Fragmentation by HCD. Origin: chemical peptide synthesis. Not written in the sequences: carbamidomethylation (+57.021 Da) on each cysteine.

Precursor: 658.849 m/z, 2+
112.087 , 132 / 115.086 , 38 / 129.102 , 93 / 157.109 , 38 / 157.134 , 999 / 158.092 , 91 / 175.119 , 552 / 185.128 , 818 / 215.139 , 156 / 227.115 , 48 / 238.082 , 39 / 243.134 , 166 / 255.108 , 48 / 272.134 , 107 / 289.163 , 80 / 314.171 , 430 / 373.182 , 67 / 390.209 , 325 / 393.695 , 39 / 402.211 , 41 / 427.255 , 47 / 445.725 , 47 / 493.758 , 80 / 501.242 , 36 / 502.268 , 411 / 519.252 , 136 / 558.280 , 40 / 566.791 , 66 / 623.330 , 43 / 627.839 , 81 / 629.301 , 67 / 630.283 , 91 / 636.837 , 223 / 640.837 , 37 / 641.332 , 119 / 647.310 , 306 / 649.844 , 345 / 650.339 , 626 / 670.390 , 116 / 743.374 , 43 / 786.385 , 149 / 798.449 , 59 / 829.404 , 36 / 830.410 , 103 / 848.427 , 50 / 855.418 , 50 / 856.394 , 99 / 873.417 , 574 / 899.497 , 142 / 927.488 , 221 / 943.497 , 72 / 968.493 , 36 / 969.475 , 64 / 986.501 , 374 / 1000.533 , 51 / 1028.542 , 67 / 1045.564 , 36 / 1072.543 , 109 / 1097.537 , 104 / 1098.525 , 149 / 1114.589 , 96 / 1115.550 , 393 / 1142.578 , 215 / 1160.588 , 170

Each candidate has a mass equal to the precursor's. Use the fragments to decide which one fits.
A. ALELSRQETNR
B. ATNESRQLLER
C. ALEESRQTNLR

A, sequence ALELSRQETNR. The b and y ion matches total 18 for A, 3 for B and 7 for C.

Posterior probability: 99%
Assigned peaks:
112.09: immonium R-NH3
157.11: y1-H2O
157.13: a2
158.09: y1-NH3
175.12: y1
185.13: b2
215.14: int(LE-CO)
243.13: int(LE)
272.13: y2-NH3
289.16: y2
314.17: b3
373.18: y3-NH3
390.21: y3
393.70: y6-NH3 2+
402.21: y6 2+
427.26: b4
445.73: y7 2+
493.76: y8-NH3 2+
501.24: y4-H2O
502.27: y8 2+
519.25: y4
558.28: y9-NH3 2+
566.79: y9 2+
623.33: y10 2+
629.30: y5-H2O
630.28: y5-NH3
647.31: y5
649.84: p-H2O 2+
650.34: p-NH3 2+
670.39: b6
786.39: y6-NH3
798.45: b7
873.42: y7-NH3
899.50: a8
927.49: b8
986.50: y8-NH3
1028.54: b9
1114.59: a10
1115.55: y9-NH3
1142.58: b10